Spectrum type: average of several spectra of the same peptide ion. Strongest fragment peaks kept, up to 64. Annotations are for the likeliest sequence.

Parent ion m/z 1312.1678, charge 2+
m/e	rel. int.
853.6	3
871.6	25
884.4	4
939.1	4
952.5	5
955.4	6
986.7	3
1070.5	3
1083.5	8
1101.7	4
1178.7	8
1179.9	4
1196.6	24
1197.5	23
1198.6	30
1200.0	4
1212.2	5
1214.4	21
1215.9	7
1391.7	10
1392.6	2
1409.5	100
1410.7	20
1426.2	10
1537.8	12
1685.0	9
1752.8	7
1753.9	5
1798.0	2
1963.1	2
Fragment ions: {"871.6": "y8", "986.7": "y9", "1101.7": "y10", "1198.6": "y11", "1409.5": "y13", "1537.8": "y15", "1685.0": "y16", "1798.0": "y17", "1212.2": "y23^2", "1752.8": "b17", "1963.1": "b19", "853.6": "y8-H2O", "1083.5": "y10-H2O", "1391.7": "y13-H2O", "1196.6": "b12-H2O", "1410.7": "y13+i", "1753.9": "b17+i"}
Proposed peptide: TVLLSIQALM[Oxidation]GAPNPDDPLDNDVAK
Reliability: 90%
PTMs: oxidation on M10
Monoisotopic mass: 2622.3211 Da
Protein match: Ubiquitin-conjugating enzyme E2 13 (ubc13, O13685)
Position in protein: 102-126
Order not shown by the fragments: T1-V2, L3-A8, G11-A12, P13-N14, P18-L19, D20-K25

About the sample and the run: Source organism: Schizosaccharomyces pombe. Fragmentation | CID. Fragment tolerance: 0.5 m/z.